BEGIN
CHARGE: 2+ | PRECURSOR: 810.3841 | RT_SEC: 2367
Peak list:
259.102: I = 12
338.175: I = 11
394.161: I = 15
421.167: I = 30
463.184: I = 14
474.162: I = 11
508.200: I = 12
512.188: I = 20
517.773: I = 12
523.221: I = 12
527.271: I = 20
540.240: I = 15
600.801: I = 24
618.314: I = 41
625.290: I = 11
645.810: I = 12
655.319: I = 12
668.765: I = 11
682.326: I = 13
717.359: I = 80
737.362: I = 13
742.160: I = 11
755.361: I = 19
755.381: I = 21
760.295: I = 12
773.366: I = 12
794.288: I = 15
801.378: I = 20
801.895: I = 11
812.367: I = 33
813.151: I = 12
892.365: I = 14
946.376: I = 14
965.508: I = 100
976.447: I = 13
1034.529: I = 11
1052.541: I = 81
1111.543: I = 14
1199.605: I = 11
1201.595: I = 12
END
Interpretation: ADAYFSPIHSQLDR (90%)
Modifications: none; Calculated monoisotopic mass: 1618.7740 Da; Precursor error: -12.5 ppm; Matched intensity: 50%; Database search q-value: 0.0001; Measured neutral mass: 1618.754 Da; Cleavage: one end was not made by the enzyme; Stretches of unproven order: A1-D2, A3-Y4, P7-I8, S10-R14
Assigned peaks:
ion	m/z
b4	421.167
y9-H2O++	517.773
y5	618.314
y12++	717.359
y6-H2O	737.362
y6	755.381
parent-H2O++	801.378
y8	965.508
y9-H2O	1034.529
y9	1052.541
y10	1199.605

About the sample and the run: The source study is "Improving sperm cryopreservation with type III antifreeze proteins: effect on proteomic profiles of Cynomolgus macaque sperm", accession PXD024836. Recorded for this sample: organism: Macaca fascicularis; material: sperm. The sample was digested using trypsin. The spectra were recorded on timsTOF Pro.